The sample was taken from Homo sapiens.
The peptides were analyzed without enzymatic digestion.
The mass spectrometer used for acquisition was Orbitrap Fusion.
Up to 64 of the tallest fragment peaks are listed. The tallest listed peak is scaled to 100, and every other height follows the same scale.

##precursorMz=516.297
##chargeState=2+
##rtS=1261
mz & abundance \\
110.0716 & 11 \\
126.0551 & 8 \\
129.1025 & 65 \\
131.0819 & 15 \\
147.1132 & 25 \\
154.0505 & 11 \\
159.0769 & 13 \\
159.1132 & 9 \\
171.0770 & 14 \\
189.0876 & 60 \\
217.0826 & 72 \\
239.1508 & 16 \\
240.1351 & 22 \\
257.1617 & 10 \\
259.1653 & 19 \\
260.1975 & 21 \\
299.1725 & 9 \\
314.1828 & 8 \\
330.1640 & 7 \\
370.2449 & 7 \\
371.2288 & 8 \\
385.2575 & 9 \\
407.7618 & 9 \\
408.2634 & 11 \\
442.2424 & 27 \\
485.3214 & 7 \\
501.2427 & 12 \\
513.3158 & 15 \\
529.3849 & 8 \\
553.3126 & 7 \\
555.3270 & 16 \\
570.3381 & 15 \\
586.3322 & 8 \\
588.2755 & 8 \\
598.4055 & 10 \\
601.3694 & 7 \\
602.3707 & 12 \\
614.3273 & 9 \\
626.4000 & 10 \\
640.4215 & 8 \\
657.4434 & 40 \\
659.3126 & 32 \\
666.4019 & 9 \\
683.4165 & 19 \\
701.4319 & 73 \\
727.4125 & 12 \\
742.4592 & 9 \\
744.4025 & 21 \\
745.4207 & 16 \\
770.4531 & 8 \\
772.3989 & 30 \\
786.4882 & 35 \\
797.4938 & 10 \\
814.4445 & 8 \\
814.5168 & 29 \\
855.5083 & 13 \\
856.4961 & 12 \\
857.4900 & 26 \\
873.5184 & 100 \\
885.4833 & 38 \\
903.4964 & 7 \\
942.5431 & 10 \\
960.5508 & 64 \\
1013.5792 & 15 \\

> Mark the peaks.
147.1132 -> y1 +K, 260.1975 -> y2 +L, 529.3849 -> y4 +RI, 657.4434 -> y5 +Q, 786.4882 -> y6 +E, 873.5184 -> y7 +S, 960.5508 -> y8 +S, 159.0769 -> b2 +AS, 659.3126 -> b6, 330.1640 -> b6++, 772.3989 -> b7 +I, 885.4833 -> b8 +L, 129.1025 -> y1-H2O, 640.4215 -> y5-NH3, 855.5083 -> y7-H2O, 856.4961 -> y7-NH3, 942.5431 -> y8-H2O, 131.0819 -> a2, 744.4025 -> a7, 857.4900 -> a8, 501.2427 -> int(SEQR)

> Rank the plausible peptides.
ASSEQRILK, 0.99

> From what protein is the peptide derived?
Zinc transporter ZIP1 (SLC39A1, Q9NY26), residues 297 to 305.